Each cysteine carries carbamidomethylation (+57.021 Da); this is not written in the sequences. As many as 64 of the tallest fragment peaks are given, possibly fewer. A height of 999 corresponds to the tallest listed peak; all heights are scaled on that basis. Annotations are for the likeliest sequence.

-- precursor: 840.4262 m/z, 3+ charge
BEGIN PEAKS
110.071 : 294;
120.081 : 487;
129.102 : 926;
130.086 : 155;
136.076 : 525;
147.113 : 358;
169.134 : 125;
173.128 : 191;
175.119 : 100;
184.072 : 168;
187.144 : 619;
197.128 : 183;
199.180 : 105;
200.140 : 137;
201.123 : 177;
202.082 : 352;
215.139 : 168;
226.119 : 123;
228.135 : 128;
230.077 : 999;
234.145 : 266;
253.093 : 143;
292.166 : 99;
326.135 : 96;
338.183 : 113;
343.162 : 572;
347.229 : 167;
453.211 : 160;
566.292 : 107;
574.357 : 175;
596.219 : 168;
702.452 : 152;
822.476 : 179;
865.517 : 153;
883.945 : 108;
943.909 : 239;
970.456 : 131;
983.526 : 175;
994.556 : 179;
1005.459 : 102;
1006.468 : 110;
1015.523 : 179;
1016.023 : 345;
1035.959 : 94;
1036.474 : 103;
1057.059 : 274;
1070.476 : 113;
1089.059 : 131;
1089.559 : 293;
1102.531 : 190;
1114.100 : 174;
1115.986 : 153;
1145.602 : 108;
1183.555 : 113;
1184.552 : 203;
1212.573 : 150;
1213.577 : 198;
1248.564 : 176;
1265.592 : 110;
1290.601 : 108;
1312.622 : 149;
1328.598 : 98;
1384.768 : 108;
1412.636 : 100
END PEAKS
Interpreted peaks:
120.081,Imm-F
129.102,y1-H2O
130.086,y1-NH3
136.076,Imm-Y
147.113,y1
173.128,internal LS-CO
200.140,internal NL-CO
201.123,internal LS
202.082,a2
228.135,internal NL
230.077,b2
234.145,y2
292.166,internal YK
326.135,b3-NH3
343.162,b3
347.229,y3
574.357,y5
702.452,y6
865.517,y7
983.526,y16-CH4SO(2+)
994.556,y8
1015.523,y16(2+)
1016.023,y16(2+) iso1
1057.059,y17-CH4SO(2+)
1089.059,y17(2+)
1089.559,y17(2+) iso1
1102.531,b9
1145.602,y18(2+)
1248.564,b10-NH3
1265.592,b10
1412.636,b11
Interpretation: NDLFNLNRDYM(+15.99)LEYKNILSK (confidence 99%)
PTMs: oxidation on M11 | Matched intensity: 62% | Precursor neutral mass: 2518.257 Da

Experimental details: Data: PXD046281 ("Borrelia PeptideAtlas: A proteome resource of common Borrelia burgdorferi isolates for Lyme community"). Organism(s): Borreliella burgdorferi. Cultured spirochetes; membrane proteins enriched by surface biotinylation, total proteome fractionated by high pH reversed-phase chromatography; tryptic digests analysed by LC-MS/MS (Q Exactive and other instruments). Conditions of this sample: run type: fraction series; strain: B31-5A4; extract: total proteome, high pH reversed-phase fractionation; fraction: fraction 11.